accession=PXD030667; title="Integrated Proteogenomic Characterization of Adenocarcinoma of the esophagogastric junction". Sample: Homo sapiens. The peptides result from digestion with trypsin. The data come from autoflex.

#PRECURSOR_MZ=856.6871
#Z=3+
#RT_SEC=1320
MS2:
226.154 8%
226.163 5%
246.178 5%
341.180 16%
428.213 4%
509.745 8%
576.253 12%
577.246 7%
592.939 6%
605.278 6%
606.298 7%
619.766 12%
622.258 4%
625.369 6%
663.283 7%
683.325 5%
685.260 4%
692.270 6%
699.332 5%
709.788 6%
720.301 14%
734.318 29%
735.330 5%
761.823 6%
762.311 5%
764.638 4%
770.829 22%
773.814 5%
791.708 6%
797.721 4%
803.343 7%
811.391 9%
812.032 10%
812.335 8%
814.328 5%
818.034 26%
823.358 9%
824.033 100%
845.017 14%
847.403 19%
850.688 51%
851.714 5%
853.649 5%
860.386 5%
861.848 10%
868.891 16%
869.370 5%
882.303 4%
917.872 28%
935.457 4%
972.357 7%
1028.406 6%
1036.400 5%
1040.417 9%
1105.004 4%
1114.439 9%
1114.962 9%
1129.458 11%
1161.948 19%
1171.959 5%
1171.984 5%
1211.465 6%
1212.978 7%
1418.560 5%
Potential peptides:
#1 KPDGVKES[Phospho]TESSNTT[Phospho]IEDEDVK, 0.30
#2 KPDGVKES[Phospho]TESSNT[Phospho]TIEDEDVK, 0.30
#3 KPDGVKEST[Phospho]ESSNTT[Phospho]IEDEDVK, 0.10
#4 KPDGVKEST[Phospho]ESSNT[Phospho]TIEDEDVK, 0.10
The site of the modification is ambiguous.
Organism: Homo sapiens
Peak assignments, taking the likeliest candidate:
246.178	y2
605.278	y5
734.318	y6
847.403	y7
1028.406	y8
1129.458	y9
622.258	y10^2
773.814	y13^2
972.357	y16^2
1036.400	y17^2
1114.439	y19^2
1171.959	y20^2
226.154	b2
341.180	b3
625.369	b6
576.253	b10^2
619.766	b11^2
663.283	b12^2
720.301	b13^2
770.829	b14^2
917.872	b16^2
1161.948	b20^2
1211.465	b21^2
761.823	b14-H2O^2
762.311	b14-NH3^2
812.335	b15-H3PO4^2
868.891	b16-H3PO4^2
824.033	precursor-H3PO4^3
850.688	precursor-H2O^3